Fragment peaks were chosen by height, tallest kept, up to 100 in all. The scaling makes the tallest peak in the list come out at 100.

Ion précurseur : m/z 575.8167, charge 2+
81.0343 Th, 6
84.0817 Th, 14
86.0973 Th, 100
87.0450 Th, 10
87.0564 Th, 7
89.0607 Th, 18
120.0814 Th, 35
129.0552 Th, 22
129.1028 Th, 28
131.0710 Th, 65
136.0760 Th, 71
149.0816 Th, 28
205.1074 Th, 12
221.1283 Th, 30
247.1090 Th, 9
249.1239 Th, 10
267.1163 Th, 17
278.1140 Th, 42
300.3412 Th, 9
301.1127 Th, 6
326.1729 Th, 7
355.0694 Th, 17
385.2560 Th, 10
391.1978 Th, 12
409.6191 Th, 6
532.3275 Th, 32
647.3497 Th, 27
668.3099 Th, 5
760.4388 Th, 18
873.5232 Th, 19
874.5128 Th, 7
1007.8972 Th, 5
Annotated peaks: 385.2560 y3 +PLR, 532.3275 y4 +F, 647.3497 y5 +D, 760.4388 y6 +I, 873.5232 y7 +L, 278.1140 b2 +YN, 391.1978 b3 +L, 86.0973 imm. L/I, 87.0564 imm. N, 120.0814 imm. F, 136.0760 imm. Y
Interpretation: YNLIDFPLR (0.99)
PTMs: none
Elemental formula: C55H83N13O14
Mass error: +0.5 ppm
Matched intensity: 53%
Bonds covered: 5 of 8
Protein: GTP:AMP phosphotransferase (GAK, Q8I1T1)
Position in protein: 198-206
Taxon: Plasmodium falciparum
Precursor neutral mass: 1149.619 Da
Residues the ladder does not order: Y1-N2, P7-R9

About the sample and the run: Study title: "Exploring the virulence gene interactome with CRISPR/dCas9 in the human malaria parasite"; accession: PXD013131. This sample is of Plasmodium falciparum 3D7 origin. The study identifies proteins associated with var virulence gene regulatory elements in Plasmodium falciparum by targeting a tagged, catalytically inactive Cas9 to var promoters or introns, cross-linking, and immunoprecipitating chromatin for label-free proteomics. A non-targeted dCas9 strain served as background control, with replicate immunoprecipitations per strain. Formaldehyde cross-linked ring-stage parasites, nuclear chromatin sonicated, anti-HA immunoprecipitation of dCas9-3HA, on-bead trypsin/LysC digestion, C18 StageTip desalting; nanoLC-MS/MS data-dependent label-free on Q Exactive HF-X. The sample: strain: 3D7. Protein cleavage by trypsin. The measurements used Q Exactive HF-X as the mass spectrometer and HCD for fragmentation.